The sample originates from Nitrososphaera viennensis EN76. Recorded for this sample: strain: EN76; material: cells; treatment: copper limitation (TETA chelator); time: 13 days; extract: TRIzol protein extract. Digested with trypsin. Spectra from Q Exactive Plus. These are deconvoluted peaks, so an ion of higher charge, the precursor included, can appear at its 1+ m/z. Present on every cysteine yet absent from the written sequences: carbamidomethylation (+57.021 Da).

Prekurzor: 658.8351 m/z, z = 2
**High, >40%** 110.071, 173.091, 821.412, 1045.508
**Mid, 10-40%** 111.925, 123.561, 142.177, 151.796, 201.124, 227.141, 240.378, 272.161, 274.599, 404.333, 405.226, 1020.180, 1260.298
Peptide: TAVSHSLTDMVR (highly likely, 90%)
Calculated monoisotopic mass: 1315.6554 Da; Intensity explained: 65%; Bond coverage: 4 of 11; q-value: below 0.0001; Source protein: Uncharacterized protein (NVIE_013310, A0A060HJ66); Residues: 145-156; Organism: Nitrososphaera viennensis; Observed mass: 1315.656 Da
Annotated peaks: {"405.226": "y(3)", "821.412": "y(7)", "1045.508": "y(9)", "173.091": "b(2)", "272.161": "b(3)", "201.124": "int SL", "110.071": "imm. H"}